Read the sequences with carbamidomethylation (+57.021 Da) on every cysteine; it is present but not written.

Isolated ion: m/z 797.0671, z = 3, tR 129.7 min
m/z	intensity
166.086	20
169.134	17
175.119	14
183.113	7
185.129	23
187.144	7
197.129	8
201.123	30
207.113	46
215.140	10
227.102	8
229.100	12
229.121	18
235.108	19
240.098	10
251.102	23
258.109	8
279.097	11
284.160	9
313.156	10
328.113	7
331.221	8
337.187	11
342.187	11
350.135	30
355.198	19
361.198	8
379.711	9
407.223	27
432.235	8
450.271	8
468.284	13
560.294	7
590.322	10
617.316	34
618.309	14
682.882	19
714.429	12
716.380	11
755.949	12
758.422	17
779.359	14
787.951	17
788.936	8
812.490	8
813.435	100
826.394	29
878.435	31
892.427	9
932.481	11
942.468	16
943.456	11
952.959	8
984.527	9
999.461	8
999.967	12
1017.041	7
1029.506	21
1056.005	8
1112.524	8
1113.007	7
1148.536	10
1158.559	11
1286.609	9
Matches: {"ALTSLPMLFEQESEPVGQAWR": 0.99}
Chemical formula: C107H165N27O33S | Mass error: +0.5 ppm | Matched intensity: 35% | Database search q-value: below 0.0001 | Precursor neutral mass: 2388.179 Da | Order taken from the database: A1-L2, T3-E10
Fragment ions:
m/z 813.44: y7+
m/z 617.32: y5+
m/z 407.22: y7++
m/z 185.13: b2+
m/z 1029.51: y9+
m/z 355.20: b4-H2O+
m/z 942.47: y8+
m/z 175.12: y1+
m/z 468.28: b5-H2O+
m/z 342.19: internal-LPM
m/z 716.38: y6+
m/z 943.46: y16-H2O++
m/z 1158.56: y10+
m/z 1286.61: y11+
m/z 361.20: y2+
m/z 432.24: y3+
m/z 560.29: y4+

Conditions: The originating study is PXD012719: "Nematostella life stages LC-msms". The sample was sourced from Nematostella vectensis. Protease used: trypsin. MS2 spectra: HCD, acquired on Q Exactive.